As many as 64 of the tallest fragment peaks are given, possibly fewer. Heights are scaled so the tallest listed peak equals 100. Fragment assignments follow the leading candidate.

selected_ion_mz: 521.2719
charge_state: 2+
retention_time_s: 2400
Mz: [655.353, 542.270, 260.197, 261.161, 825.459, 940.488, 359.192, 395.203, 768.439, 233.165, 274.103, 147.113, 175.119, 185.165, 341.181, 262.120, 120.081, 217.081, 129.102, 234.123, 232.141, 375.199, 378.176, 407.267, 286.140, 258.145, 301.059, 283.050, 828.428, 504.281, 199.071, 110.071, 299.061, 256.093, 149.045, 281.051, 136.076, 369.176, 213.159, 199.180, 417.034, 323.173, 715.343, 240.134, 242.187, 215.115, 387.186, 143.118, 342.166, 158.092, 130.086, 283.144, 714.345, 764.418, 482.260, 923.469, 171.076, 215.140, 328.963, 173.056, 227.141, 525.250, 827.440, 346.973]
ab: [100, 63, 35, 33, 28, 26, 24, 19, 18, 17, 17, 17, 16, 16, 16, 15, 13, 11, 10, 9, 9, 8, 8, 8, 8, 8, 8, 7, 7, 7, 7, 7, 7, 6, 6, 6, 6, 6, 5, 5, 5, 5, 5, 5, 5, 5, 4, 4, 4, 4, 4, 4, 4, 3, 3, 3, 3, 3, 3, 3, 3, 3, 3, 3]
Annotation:
- 175.119: y1 +R
- 232.141: y2 +G
- 395.203: y3 +Y
- 542.270: y4 +F
- 655.353: y5 +L
- 768.439: y6 +I
- 825.459: y7 +G
- 940.488: y8 +N(+0.98)
- 217.081: b2 +TN(+0.98)
- 274.103: b3 +G
- 387.186: b4 +I
- 158.092: y1-NH3
- 215.115: y2-NH3
- 378.176: y3-NH3
- 525.250: y4-NH3
- 199.071: b2-H2O
- 256.093: b3-H2O
- 369.176: b4-H2O
- 482.260: b5-H2O
- 359.192: a4
- 173.056: int N(+0.98)G
- 233.165: int LF-CO
- 261.161: int LF
- 286.140: int N(+0.98)GI
- 120.081: imm F
- 136.076: imm Y
Best candidate: TN(+0.98)GILFYGR
Chance of being right: 99%
Modifications: deamidation on N2; Calculated mass: 1040.5291 Da; Mass error: +0.1 ppm; Explained intensity: 62%; Cleavages seen: 8 of 8; Protein: Serpin B10 (SERPINB10, A5PJK0); Taxon: Bos taurus; Precursor neutral mass: 1040.529 Da; Residues the ladder does not order: none

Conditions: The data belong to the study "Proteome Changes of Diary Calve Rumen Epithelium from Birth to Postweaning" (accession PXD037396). Species of origin: Bos taurus. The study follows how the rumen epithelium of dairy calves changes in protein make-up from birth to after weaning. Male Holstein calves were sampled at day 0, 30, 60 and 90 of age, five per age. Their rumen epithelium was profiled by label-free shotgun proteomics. Sample conditions: strain: Holstein; material: rumen epithelium. The digestion used trypsin. Instrument: Q Exactive HF; fragmentation: HCD.